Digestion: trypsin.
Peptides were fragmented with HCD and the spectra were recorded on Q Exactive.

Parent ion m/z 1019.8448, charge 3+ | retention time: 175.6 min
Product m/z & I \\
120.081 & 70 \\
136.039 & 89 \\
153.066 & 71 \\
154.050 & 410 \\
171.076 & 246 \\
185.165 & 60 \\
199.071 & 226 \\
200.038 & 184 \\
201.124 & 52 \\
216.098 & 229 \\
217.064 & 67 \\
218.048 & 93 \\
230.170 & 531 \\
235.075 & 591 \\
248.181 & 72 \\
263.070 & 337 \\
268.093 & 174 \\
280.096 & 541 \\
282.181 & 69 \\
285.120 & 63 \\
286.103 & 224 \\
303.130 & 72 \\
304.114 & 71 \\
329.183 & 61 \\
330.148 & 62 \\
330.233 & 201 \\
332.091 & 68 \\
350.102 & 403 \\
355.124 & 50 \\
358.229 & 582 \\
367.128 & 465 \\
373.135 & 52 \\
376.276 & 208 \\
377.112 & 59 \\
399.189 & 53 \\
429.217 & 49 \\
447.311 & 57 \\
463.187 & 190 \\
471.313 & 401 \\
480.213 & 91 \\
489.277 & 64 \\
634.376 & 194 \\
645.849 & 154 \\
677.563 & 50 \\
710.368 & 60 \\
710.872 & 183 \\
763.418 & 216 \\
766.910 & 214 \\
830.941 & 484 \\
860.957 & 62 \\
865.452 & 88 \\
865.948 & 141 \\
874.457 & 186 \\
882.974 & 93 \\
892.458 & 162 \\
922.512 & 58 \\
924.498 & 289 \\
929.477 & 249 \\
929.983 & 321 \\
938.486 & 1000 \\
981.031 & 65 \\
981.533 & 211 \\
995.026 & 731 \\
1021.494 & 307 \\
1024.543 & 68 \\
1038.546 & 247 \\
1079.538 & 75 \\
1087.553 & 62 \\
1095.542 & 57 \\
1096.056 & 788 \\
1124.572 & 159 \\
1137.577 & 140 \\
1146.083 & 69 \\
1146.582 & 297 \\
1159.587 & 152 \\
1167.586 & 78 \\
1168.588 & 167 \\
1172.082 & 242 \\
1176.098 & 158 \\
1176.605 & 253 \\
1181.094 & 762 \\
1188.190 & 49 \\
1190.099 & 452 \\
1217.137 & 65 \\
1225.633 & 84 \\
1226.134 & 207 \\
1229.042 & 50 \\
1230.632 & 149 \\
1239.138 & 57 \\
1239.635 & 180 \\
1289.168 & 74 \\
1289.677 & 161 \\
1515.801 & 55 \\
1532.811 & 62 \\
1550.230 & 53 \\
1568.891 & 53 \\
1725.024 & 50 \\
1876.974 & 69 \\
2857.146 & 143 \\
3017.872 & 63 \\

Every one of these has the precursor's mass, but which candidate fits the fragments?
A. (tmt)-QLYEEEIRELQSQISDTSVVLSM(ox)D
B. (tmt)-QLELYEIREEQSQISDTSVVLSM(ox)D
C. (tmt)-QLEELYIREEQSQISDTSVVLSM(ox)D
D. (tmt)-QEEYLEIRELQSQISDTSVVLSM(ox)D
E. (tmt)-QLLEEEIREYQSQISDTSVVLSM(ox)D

It's A: (tmt)-QLYEEEIRELQSQISDTSVVLSM(ox)D.

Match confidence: almost certain
What each peak is:
m/z 938.49: b13++
m/z 1096.06: b16++
m/z 1181.09: b18-H2O++
m/z 995.03: b14++
m/z 235.08: int. SM(ox)
m/z 358.23: b1+
m/z 230.17: whole tag
m/z 830.94: b11++
m/z 1190.10: b18++
m/z 350.10: y3-H2O+
m/z 471.31: b2+
m/z 263.07: y2-H2O+
m/z 929.98: b13-NH3++
m/z 1021.49: b6+
m/z 1146.58: b17++
m/z 929.48: b13-H2O++
m/z 1038.55: b15++
m/z 216.10: int. QS
m/z 763.42: b4+
m/z 766.91: b10++
m/z 330.23: a1+
m/z 634.38: b3+
m/z 463.19: y4-H2O+
m/z 874.46: b12++
m/z 1239.64: b19++
m/z 892.46: b5+
m/z 1289.68: b20++ M+1
m/z 645.85: b8++
m/z 1230.63: b19-H2O++
m/z 865.95: b12-NH3++
m/z 1137.58: b17-H2O++
m/z 865.45: b12-H2O++
m/z 1289.17: b20++
m/z 304.11: y3-CH4SO+
m/z 217.06: int. SM(ox)-H2O
m/z 1532.81: b10+
m/z 1087.55: b16-NH3++
m/z 329.18: int. LQS
m/z 710.37: b9++
m/z 1515.80: b10-NH3+
m/z 201.12: int. IS